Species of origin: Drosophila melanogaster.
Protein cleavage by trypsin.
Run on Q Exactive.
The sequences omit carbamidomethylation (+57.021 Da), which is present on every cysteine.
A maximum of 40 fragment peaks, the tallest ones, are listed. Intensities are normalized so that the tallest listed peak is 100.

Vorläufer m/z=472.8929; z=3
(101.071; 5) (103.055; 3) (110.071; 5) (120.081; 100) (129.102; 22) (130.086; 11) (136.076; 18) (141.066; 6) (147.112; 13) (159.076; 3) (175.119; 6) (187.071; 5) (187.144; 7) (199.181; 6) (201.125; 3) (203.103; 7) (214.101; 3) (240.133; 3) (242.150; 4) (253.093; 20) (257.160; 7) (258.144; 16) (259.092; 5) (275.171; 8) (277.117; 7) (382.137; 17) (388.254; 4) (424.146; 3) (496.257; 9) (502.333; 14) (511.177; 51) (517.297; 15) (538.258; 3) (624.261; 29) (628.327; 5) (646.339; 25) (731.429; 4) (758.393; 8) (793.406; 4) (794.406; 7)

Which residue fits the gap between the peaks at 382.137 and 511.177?
Gap of 129.040 observed, consistent with residue mass 129.043 for glutamate (E).

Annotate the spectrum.
- y1 +K, 147.112
- y2 +Q, 275.171
- y3 +I, 388.254
- y4 +E, 517.297
- y5 +E, 646.339
- y6 +F, 793.406
- b2 +DH, 253.093
- b3 +E, 382.137
- b4 +E, 511.177
- b5 +I, 624.261
- y1-H2O, 129.102
- y1-NH3, 130.086
- y2-H2O, 257.160
- y2-NH3, 258.144
- y5-H2O, 628.327
- internal IQ, 242.150
- internal EE, 259.092
- internal FE, 277.117
- immonium Q, 101.071
- immonium H, 110.071
- immonium F, 120.081

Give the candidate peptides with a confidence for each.
DHEEIFEEIQK 0.99

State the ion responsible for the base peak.
m/z 120.081 represents immonium F, namely the immonium ion of phenylalanine.

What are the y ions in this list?
y1, y2, y3, y4, y5 and y6.

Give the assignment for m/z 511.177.
m/z 511.177, ion b4, the first 4 residues (DHEE), charge 1+.